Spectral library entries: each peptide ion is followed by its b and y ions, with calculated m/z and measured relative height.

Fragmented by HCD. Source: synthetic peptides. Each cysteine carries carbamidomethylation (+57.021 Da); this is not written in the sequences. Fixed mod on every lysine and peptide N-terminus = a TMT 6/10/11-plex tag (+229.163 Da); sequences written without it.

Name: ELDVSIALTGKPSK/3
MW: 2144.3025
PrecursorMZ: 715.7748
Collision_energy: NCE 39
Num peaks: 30
280.68 10 y3^2
359.21 490 b1
376.28 220 y1
459.31 90 y4^2
463.31 80 y2
472.30 160 b2
487.82 180 y5^2
538.35 210 y6^2
560.36 999 y3
587.32 659 b3
594.89 120 y7^2
630.41 140 y8^2
686.39 180 b4
686.95 50 y9^2
730.47 120 y10^2
773.42 270 b5
780.00 210 y11^2
793.48 230 b11^2
837.51 50 y12^2
885.52 20 b13^2
886.51 110 b6
894.06 50 y13^2
917.62 40 y4
957.55 170 b7
974.64 100 y5
1070.63 60 b8
1075.69 100 y6
1171.68 20 b9
1188.77 40 y7
1259.81 40 y8

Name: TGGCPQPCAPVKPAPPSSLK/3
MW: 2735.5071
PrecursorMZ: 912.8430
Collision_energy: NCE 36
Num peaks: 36
331.22 70 b1
376.28 240 y1
380.74 20 y5^2
388.24 40 b2
429.27 200 y6^2
445.26 60 b3
489.36 60 y2
576.39 70 y3
605.29 380 b4
663.42 50 y4
691.94 170 y9^2
760.48 190 y5
790.00 230 y11^2
825.52 50 y12^2
830.40 470 b6
856.45 689 b12^2
857.53 999 y6
904.98 40 b13^2
928.57 90 y7
940.50 250 b14^2
954.06 210 y14^2
989.03 10 b15^2
1025.62 649 y8
1066.62 100 y16^2
1087.49 120 b8
1124.58 20 b18^2
1146.63 10 y17^2
1158.52 240 b9
1255.58 20 b10
1354.64 110 b11
1382.88 60 y9
1481.95 10 y10
1579.00 60 y11
1711.90 20 b12
1879.99 20 b14
1907.12 10 y14

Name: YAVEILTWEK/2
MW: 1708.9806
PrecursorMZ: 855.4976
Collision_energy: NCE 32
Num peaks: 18
376.28 659 y1
393.23 609 b1
464.27 629 b2
505.32 370 y2
563.34 609 b3
691.40 539 y3
692.38 999 b4
792.45 739 y4
805.47 789 b5
905.53 679 y5
918.55 629 b6
1018.61 390 y6
1019.60 470 b7
1147.66 490 y7
1205.68 50 b8
1246.72 320 y8
1317.76 380 y9
1334.72 220 b9

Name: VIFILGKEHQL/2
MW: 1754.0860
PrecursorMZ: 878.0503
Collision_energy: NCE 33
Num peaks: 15
329.24 888 b1
397.22 222 y3
442.32 444 b2
589.39 555 b3
615.42 111 b7^2
679.94 333 b8^2
702.48 444 b4
748.47 666 b9^2
812.50 999 b10^2
815.56 333 b5
940.54 444 y6
1053.63 333 y7
1166.71 222 y8
1313.78 333 y9
1426.86 333 y10